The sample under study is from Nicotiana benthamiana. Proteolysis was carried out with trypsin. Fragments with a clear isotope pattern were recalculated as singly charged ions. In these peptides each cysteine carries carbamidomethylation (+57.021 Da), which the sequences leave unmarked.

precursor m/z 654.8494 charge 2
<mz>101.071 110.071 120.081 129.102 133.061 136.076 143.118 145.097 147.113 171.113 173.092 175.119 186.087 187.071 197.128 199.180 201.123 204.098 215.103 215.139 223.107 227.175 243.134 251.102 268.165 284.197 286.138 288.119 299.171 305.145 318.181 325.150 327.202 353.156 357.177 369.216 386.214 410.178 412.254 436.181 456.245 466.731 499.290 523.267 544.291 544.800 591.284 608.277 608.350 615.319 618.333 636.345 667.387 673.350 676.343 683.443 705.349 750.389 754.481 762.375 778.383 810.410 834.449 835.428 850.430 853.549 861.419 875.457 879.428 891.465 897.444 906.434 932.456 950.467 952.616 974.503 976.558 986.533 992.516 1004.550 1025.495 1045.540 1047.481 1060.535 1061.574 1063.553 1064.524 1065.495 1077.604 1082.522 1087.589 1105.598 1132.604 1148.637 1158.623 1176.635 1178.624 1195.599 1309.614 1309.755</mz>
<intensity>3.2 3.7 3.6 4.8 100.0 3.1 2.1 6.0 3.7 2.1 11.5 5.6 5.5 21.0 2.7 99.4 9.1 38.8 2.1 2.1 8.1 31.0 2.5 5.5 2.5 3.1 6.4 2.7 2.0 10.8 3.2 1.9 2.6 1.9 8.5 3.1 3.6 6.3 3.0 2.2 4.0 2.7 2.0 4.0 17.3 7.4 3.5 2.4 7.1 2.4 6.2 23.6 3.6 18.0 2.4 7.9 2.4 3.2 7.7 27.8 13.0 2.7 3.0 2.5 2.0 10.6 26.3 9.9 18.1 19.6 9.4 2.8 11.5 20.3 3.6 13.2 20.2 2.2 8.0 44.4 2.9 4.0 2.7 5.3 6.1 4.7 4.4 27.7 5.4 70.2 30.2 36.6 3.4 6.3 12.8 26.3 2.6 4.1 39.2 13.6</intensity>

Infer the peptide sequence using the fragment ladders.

Since the precursor at m/z 654.8494 has charge 2+, its neutral mass is 1307.684 Da.

For the y series, read from the C-terminus and start from water plus a proton (19.018):
y1 133.061: +114.043 = N
y2 204.098: +71.037 = A
y3 305.145: +101.047 = T
y ion 673.350: +368.205 = residues left unassigned
y ion 810.410: +137.060 = H
y ion 897.444: +87.034 = S
y ion 1025.495: +128.051 = Q
y ion 1082.522: +57.027 = G
y ion 1195.599: +113.077 = L/I
Spacing between the final y ion and MH+: 113.09 = L/I

b series, read from the N-terminus, starting from a proton (1.007):
b2 227.175: +226.168 = maybe L/I + L/I
b3 284.197: +57.022 = G
b4 412.254: +128.057 = Q
b5 499.290: +87.036 = S
b6 636.345: +137.055 = H
b8 834.449: +198.104 = a mass that would fit P + T
b9 891.465: +57.016 = G
b10 1004.550: +113.085 = L/I
b11 1105.598: +101.048 = T
b12 1176.635: +71.037 = A
From the last b ion to the whole peptide (MH+ - H2O): 114.05 = N

Together the steps give LLGQSH<gap 198.104>GLTAN, with each open stretch written as its mass. I and L are not distinguished.

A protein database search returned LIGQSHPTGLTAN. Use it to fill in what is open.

198.104: PT, 198.100 by calculation
Whole peptide: calculated 1307.683 Da, measured 1307.684.

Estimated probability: 99%
Marked peaks:
m/z 101.071: imm. Q
m/z 110.071: imm. H
m/z 133.061: y1
m/z 143.118: internal IG-CO
m/z 145.097: internal TA-CO
m/z 171.113: internal IG
m/z 173.092: internal TA
m/z 186.087: y2-H2O
m/z 187.071: y2-NH3
m/z 197.128: internal LT-H2O
m/z 199.180: a2
m/z 204.098: y2
m/z 215.139: internal LT
m/z 227.175: b2
m/z 284.197: b3
m/z 288.119: y3-NH3
m/z 299.171: internal IGQ
m/z 305.145: y3
m/z 353.156: internal QSH
m/z 410.178: internal GQSH
m/z 412.254: b4
m/z 499.290: b5
m/z 608.350: a6
m/z 618.333: b6-H2O
m/z 636.345: b6
m/z 673.350: y7
m/z 810.410: y8
m/z 834.449: b8
m/z 879.428: y9-H2O
m/z 891.465: b9
m/z 897.444: y9
m/z 976.558: a10
m/z 986.533: b10-H2O
m/z 1004.550: b10
m/z 1025.495: y10
m/z 1065.495: y11-NH3
m/z 1077.604: a11
m/z 1082.522: y11
m/z 1087.589: b11-H2O
m/z 1105.598: b11
m/z 1148.637: a12
m/z 1158.623: b12-H2O
m/z 1176.635: b12
m/z 1195.599: y12